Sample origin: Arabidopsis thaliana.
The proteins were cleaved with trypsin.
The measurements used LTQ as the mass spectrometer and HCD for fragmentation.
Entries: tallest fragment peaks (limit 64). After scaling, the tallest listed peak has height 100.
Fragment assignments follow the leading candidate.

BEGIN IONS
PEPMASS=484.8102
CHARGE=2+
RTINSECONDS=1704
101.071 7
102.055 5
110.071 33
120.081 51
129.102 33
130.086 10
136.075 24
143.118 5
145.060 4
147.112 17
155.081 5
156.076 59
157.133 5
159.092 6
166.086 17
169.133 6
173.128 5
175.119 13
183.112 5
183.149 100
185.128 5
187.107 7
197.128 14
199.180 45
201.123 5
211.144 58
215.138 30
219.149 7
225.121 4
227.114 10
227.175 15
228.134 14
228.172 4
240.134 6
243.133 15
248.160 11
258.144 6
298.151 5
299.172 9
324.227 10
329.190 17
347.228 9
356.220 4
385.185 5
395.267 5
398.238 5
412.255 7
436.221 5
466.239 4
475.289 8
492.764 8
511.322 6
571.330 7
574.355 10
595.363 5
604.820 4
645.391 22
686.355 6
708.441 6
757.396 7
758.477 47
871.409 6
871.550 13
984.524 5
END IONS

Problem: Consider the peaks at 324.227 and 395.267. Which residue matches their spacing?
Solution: The difference is 71.040, which corresponds to alanine (A), residue mass 71.037.

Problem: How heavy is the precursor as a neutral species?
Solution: Computed: 967.606 Da. Method: (m/z − 1.00728) × 2.

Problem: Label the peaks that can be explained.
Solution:
147.112,y1 +K
248.160,y2 +T
347.228,y3 +V
475.289,y4 +Q
574.355,y5 +V
645.391,y6 +A
758.477,y7 +L
211.144,b2 +PL
324.227,b3 +L
395.267,b4 +A
129.102,y1-H2O
130.086,y1-NH3
183.149,a2
299.172,int(AVQ)
398.238,int(AVQV)
412.255,int(LAVQ)
101.071,imm Q

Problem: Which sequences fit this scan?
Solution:
- PLLAVQVTK 99%

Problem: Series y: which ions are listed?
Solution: y1, y2, y3, y4, y5, y6 and y7.

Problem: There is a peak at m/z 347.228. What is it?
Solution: The peak at m/z 347.228 comes from y3, that is, the last 3 residues (VTK), charge 1+.

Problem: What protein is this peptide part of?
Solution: BAHD acyltransferase DCR (DCR, Q9FF86), residues 147 to 155 (shared; other genes: 3).

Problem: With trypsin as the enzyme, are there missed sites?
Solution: No.